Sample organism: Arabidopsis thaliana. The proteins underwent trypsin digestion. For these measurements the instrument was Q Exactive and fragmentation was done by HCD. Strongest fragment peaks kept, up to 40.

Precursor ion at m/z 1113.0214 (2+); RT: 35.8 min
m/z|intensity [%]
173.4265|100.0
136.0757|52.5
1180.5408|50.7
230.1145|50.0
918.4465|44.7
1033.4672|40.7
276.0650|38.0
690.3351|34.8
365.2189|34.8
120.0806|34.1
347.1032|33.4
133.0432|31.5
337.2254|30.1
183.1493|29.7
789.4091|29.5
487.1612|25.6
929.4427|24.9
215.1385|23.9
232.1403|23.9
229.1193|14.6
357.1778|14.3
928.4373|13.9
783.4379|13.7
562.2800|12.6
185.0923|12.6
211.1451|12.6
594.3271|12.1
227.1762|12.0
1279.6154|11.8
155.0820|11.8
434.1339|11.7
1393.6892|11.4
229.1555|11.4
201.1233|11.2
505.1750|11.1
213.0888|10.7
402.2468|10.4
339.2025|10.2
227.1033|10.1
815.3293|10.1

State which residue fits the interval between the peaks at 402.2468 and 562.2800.
The match is cysteine (C) with carbamidomethylation: gap 160.0332, residue mass 160.0306.

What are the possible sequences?
SAC(+57.02)DAAGSLLVFDEVQC(+57.02)GLGR
Estimated probability: 99%
Other contenders: none

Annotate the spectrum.
imm F (120.0806), imm C(cam) (133.0432), y_2+ (232.1403), internal AC(+57.02)D (347.1032), internal EVQ (357.1778), y_4+ (402.2468), b_4+ (434.1339), b_5-H2O+ (487.1612), b_5+ (505.1750), y_5+ (562.2800), y_6+ (690.3351), y_7+ (789.4091), b_9-H2O+ (815.3293), y_8+ (918.4465), y_9+ (1033.4672), y_10+ (1180.5408), y_11+ (1279.6154)

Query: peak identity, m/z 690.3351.
The ion y_6+ accounts for m/z 690.3351: the last 6 residues (QCGLGR), charge 1+.

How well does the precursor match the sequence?
theoretical_mz=1113.0199; error=+1.3 ppm.

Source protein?
Acetylornithine aminotransferase, chloroplastic/mitochondrial (WIN1, Q9M8M7), residues 270 to 290 (other genes whose proteins hold it: 3).

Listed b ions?
b4 and b5.